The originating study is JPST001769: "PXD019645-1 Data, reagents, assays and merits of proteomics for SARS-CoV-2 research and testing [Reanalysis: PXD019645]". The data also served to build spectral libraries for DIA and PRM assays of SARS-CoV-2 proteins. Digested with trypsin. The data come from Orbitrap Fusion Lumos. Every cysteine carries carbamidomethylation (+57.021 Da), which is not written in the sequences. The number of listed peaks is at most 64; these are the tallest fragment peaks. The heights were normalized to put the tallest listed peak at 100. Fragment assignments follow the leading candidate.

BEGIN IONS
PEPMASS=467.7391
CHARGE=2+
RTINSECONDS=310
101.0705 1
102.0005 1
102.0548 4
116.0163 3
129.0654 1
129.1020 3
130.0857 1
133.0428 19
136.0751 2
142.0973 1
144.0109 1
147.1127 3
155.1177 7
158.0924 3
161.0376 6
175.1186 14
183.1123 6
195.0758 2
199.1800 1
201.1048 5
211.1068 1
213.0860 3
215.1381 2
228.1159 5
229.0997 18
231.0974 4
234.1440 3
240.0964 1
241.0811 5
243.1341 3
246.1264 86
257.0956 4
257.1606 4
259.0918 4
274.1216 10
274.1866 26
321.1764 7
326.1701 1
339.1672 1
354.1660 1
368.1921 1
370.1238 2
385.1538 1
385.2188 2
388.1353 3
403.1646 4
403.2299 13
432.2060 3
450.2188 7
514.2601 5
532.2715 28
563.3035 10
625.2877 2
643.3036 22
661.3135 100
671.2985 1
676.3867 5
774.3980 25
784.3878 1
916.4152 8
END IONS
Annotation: 147.1127: y1 +K, 234.1440: y2 +S, 321.1764: y3 +S, 450.2188: y4 +E, 563.3035: y5 +L, 676.3867: y6 +I, 259.0918: b2 +EE, 129.1020: y1-H2O, 130.0857: y1-NH3, 432.2060: y4-H2O, 241.0811: b2-H2O, 354.1660: b3-H2O, 102.0548: a1, 231.0974: a2
Peptide: EEILESSK (very likely)
Modified residues: none
Mass error: -2.0 ppm
Bonds covered: 6 of 7
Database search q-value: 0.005